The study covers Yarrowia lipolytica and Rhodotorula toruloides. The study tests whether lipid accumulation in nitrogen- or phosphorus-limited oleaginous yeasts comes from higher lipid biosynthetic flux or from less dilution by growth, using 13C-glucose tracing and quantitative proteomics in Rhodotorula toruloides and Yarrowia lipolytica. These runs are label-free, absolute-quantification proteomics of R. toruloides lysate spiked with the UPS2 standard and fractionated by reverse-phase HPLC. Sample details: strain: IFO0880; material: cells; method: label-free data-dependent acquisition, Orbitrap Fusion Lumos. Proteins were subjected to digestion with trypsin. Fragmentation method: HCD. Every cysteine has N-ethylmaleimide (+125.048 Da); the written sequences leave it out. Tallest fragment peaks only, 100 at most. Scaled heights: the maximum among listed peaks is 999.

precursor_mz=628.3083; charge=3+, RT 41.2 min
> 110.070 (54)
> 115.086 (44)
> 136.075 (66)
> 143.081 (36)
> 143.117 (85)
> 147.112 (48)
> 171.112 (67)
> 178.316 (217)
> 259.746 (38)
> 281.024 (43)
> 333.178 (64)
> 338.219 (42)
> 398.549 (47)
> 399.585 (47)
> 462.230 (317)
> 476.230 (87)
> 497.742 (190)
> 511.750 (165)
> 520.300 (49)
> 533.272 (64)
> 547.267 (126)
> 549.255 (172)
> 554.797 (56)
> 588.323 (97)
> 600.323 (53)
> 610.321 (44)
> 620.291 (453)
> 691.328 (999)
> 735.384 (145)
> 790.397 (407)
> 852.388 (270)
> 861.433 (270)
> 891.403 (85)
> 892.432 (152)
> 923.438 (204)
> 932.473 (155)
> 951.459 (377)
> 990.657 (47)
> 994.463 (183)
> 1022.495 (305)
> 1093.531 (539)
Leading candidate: VSEDHLGGGVAAVAASEGEK, very high
Chemical formula: C78H127N23O31
Calculated monoisotopic mass: 1881.9068 Da
Error: -2.0 ppm
Intensity explained: 71%
Bonds covered: 10 of 19
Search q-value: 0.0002
Source protein: BY PROTMAP: gi|647399248|emb|CDR43813.1| RHTO0S08e06194g1_1 [Rhodosporidium toruloides] (FGENESH: predicted gene_5.509, A0A0K3CDV5)
Position in protein: 1044-1063
Taxon: Rhodotorula toruloides
Neutral mass: 1881.903 Da
Peak assignments: 147.112 -> y(1); 333.178 -> y(3); 549.255 -> y(5); 620.291 -> y(6); 691.328 -> y(7); 790.397 -> y(8); 861.433 -> y(9); 932.473 -> y(10); 892.432 -> y(19)(2+); 852.388 -> b(9); 951.459 -> b(10); 476.230 -> b(10)(2+); 1022.495 -> b(11); 511.750 -> b(11)(2+); 1093.531 -> b(12); 547.267 -> b(12)(2+); 115.086 -> internal-AA-CO; 143.081 -> internal-AA; 143.117 -> internal-LG-CO; 171.112 -> internal-LG; 110.070 -> immonium H